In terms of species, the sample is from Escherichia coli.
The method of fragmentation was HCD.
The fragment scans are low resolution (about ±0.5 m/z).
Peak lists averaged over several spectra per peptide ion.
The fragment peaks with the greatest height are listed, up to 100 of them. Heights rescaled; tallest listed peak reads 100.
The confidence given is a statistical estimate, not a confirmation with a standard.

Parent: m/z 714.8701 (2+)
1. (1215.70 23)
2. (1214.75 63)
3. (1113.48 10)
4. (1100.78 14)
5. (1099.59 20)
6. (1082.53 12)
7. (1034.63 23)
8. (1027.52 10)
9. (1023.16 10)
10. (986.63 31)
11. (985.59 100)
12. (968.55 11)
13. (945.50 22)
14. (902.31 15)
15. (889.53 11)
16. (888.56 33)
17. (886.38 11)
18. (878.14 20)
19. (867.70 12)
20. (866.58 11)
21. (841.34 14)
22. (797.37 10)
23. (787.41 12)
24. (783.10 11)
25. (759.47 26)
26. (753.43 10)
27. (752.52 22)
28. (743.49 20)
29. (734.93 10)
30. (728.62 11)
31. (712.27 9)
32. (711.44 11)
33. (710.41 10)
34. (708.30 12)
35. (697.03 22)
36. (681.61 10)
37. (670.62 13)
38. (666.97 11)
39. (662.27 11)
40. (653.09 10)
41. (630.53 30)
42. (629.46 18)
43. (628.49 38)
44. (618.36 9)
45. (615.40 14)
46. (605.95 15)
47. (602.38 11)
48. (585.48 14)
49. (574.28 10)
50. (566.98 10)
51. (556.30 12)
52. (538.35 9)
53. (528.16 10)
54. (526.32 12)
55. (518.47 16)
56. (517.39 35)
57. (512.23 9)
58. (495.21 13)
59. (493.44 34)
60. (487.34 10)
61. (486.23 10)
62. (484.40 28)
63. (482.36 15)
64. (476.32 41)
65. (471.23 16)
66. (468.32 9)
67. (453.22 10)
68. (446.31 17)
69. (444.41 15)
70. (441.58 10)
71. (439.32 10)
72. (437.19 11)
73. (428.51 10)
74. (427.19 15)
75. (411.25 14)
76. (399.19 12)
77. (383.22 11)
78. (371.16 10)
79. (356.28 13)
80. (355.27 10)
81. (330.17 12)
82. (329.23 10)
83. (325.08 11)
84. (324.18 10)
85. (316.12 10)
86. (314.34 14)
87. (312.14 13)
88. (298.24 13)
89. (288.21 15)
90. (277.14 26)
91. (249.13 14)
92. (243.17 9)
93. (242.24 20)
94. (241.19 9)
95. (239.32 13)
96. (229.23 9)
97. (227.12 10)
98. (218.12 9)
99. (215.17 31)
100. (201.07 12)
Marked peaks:
* 215.17 = b2
* 288.21 = y2
* 312.14 = b3-H2O
* 330.17 = b3
* 427.19 = b4-NH3
* 444.41 = b4
* 446.31 = y4
* 493.44 = y9²⁺
* 517.39 = y5
* 518.47 = y5 isotope
* 630.53 = y6
* 759.47 = y7
* 888.56 = y8
* 889.53 = y8 isotope
* 968.55 = y9-NH3
* 985.59 = y9
* 986.63 = y9 isotope
* 1099.59 = y10
* 1100.78 = y10 isotope
* 1214.75 = y11
* 1215.70 = y11 isotope
Best match: TIDNPEEIASALR, 99%
Modified residues: none; Elemental formula: C60H101N17O23; Calculated mass: 1427.7256 Da; Share of listed intensity explained: 35%; From protein: Guanine deaminase (guaD, P76641); Protein positions: 21-33